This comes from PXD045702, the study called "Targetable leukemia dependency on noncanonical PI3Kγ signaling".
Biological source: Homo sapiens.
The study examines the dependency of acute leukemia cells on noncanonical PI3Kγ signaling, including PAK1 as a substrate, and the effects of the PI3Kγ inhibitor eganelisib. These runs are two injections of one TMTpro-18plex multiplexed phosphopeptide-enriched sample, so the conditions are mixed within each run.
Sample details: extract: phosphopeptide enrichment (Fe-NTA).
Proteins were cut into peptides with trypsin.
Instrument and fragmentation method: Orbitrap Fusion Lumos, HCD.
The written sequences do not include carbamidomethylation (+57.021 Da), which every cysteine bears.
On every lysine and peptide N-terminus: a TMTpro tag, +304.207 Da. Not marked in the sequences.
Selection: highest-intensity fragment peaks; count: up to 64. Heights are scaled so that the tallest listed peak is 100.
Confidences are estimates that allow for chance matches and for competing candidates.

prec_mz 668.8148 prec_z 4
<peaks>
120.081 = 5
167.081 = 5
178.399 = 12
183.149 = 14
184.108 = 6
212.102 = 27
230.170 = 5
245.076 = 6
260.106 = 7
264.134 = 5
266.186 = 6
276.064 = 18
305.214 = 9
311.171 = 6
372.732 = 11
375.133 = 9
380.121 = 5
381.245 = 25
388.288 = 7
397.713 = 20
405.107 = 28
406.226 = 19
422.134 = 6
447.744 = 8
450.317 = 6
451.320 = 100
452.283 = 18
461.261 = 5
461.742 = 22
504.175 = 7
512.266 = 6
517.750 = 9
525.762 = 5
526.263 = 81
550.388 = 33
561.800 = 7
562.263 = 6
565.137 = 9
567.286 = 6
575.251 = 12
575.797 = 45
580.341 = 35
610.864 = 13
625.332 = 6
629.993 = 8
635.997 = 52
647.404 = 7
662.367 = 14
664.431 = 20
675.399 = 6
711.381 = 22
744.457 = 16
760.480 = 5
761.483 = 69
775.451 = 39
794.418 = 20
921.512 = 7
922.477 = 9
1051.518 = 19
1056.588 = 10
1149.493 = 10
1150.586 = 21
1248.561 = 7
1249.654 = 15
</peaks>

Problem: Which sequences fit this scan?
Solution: FQMT(ph)QEVVCDECPNVK
Estimated confidence: high, 99%

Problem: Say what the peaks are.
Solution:
| m/z | ion |
|---|---|
| 120.081 | imm(F) |
| 184.108 | PN-CO internal |
| 212.102 | PN internal |
| 245.076 | DE internal |
| 260.106 | QM internal |
| 276.064 | CD internal |
| 305.214 | intact tag |
| 311.171 | PNV internal |
| 372.732 | y4-NH3^2 |
| 375.133 | VCD internal |
| 381.245 | y4^2 |
| 405.107 | CDE internal |
| 451.320 | y1 |
| 452.283 | b1 |
| 461.261 | y5^2 |
| 504.175 | VCDE internal |
| 550.388 | y2 |
| 565.137 | CDEC internal |
| 580.341 | b2 |
| 647.404 | y3-NH3 |
| 664.431 | y3 |
| 711.381 | b3 |
| 744.457 | y4-NH3 |
| 761.483 | y4 |
| 794.418 | b4-H3PO4 |
| 921.512 | y5 |
| 922.477 | b5-H3PO4 |
| 1051.518 | b6-H3PO4 |
| 1149.493 | b6 |
| 1150.586 | b7-H3PO4 |
| 1248.561 | b7 |
| 1249.654 | b8-H3PO4 |